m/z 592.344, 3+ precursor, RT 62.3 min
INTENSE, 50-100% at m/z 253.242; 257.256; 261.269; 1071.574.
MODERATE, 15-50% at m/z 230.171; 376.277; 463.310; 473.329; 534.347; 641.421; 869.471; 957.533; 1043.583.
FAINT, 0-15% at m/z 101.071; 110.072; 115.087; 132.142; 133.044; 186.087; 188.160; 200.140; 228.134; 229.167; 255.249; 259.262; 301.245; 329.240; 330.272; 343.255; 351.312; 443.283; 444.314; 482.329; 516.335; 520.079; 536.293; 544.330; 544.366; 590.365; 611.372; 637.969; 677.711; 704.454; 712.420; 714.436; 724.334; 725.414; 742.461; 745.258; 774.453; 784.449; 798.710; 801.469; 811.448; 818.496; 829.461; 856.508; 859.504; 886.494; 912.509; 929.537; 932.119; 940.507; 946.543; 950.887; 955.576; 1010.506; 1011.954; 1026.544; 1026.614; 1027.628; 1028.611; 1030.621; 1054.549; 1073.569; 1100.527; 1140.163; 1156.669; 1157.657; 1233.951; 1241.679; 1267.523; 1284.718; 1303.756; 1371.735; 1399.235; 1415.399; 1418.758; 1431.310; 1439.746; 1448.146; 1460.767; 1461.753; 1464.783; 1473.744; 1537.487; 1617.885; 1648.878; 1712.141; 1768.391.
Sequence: [+229.1629]-LRENSGANIGASK[+229.1629] (0.99)
Modified residues: a TMT 6/10/11-plex tag on the N-terminus and a TMT 6/10/11-plex tag on K13
Monoisotopic mass: 1774.0103 Da
Share of listed intensity explained: 36%
Cleavages seen: 7 of 12
Protein: Sperm microtubule inner protein 1 C-terminal domain-containing protein (MGAL_10B024071, A0A8B6G6D6)
Residues: 33-45
Neutral mass: 1774.010 Da
Peak assignments: 230.17: whole tag | 343.26: b1 | 376.28: y1 | 463.31: y2 | 482.33: b2-NH3 | 516.34: y3-H2O | 534.35: y3 | 536.29: b8²⁺ | 611.37: b3-NH3 | 704.45: y5 | 725.41: b4-NH3 | 801.47: y6-NH3 | 818.50: y6 | 869.47: b6-NH3 | 886.49: b6 | 929.54: a7 | 940.51: b7-NH3 | 957.53: b7 | 1043.58: a8 | 1054.55: b8-NH3 | 1071.57: b8 | 1241.68: b10

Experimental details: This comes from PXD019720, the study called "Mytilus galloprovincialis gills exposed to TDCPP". The sample analysed here came from Mytilus galloprovincialis. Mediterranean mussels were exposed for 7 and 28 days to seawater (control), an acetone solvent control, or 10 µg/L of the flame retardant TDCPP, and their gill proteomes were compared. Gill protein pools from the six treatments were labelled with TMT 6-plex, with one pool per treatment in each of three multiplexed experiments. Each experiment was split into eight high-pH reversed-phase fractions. Sample details: run type: fraction series; material: gills; mixed conditions: control, solvent control (acetone) and TDCPP 10 µg/L at 7 and 28 days; extract: high pH reversed-phase peptide fraction; fraction: fraction 6. The protein sample was treated with trypsin for digestion. Spectrometer: LTQ Orbitrap Elite.